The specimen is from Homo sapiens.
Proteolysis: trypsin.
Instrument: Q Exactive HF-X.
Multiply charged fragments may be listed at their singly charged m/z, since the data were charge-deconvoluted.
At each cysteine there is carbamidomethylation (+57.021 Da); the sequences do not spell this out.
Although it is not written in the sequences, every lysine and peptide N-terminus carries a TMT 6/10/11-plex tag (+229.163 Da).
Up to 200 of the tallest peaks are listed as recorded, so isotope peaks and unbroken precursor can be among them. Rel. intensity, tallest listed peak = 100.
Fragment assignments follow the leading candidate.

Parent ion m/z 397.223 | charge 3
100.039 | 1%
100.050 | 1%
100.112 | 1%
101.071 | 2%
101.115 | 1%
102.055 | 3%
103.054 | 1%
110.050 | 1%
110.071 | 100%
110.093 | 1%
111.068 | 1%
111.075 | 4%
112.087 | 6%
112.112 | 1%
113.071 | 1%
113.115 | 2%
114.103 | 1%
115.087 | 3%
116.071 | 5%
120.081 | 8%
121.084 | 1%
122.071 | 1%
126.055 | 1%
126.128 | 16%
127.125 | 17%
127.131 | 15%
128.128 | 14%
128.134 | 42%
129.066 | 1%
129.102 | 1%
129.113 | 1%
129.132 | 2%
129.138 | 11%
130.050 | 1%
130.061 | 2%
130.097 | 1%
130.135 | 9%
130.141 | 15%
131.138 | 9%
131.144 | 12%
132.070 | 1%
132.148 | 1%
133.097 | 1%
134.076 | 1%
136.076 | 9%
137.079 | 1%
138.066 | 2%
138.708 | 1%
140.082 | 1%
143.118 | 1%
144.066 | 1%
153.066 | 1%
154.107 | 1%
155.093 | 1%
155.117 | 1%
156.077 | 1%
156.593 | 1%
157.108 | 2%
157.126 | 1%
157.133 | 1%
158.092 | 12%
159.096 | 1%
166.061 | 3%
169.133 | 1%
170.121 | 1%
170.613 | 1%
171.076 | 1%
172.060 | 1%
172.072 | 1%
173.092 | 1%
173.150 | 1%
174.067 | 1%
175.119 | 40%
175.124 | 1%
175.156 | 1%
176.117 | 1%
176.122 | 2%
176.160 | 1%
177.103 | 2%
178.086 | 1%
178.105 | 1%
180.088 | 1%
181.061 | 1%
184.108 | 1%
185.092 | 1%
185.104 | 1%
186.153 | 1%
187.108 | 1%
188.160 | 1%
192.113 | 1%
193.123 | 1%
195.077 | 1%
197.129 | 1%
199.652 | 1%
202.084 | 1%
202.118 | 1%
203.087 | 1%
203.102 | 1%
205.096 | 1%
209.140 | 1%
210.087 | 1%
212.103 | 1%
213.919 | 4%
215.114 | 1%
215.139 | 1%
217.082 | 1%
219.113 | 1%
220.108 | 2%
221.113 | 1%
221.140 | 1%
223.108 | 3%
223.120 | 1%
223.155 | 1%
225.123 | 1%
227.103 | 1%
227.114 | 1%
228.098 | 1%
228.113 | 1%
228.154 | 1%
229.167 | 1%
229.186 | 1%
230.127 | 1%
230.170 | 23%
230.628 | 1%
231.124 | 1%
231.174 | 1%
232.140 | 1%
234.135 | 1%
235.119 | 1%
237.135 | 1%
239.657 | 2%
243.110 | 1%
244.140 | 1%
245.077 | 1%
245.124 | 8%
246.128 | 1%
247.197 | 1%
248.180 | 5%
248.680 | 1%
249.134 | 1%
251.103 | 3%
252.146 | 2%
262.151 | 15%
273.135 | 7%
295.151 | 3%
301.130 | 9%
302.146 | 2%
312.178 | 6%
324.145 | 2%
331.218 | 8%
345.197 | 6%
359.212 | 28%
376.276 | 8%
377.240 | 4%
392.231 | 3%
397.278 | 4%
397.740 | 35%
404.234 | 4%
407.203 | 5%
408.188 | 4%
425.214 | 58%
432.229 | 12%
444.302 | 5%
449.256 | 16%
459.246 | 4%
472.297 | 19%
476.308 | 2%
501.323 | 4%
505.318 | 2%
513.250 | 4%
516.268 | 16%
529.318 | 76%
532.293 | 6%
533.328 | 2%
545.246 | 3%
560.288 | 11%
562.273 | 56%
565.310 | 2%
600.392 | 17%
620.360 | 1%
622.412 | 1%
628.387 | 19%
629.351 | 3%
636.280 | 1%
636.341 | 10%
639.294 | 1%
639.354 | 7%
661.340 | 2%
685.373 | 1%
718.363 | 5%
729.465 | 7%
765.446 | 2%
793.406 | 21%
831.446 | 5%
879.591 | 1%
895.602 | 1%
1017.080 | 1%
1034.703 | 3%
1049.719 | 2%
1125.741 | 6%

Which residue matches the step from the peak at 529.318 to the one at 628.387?
gap=99.069; residue=valine (V); residue mass=99.068

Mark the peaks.
imm E	102.06
imm H	110.07
imm H iso1	111.08
imm R-NH3	112.09
reporter ion	126.13
reporter ion	127.13
reporter ion	127.13
reporter ion	128.13
reporter ion	128.13
imm R	129.11
reporter ion	129.13
reporter ion	129.14
reporter ion	130.14
reporter ion	130.14
reporter ion	131.14
reporter ion	131.14
reporter ion iso1	132.15
imm Y	136.08
imm Y iso1	137.08
y1-H2O	157.11
y1-NH3	158.09
y1-NH3 iso1	159.10
y1	175.12
internal VH-CO	209.14
internal YS-CO	223.11
whole tag	230.17
whole tag iso1	231.17
internal VH	237.14
y2-H2O	244.14
y2-NH3	245.12
y2-NH3 iso1	246.13
internal YS	251.10
y2	262.15
internal HY-CO	273.14
internal HY	301.13
a1	331.22
b1	359.21
y3-H2O	407.20
y3-NH3	408.19
y3	425.21
a2	444.30
b2	472.30
a3	501.32
b3	529.32
y4-NH3	545.25
y4	562.27
a4	600.39
b4	628.39
y5	661.34
y6	718.36
b5	765.45
y7	831.45

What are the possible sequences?
  ELGVHYSR (99%)

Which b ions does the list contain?
b1, b2, b3, b4 and b5.

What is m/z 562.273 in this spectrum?
m/z 562.273: y4, the last 4 residues (HYSR), charge 1+.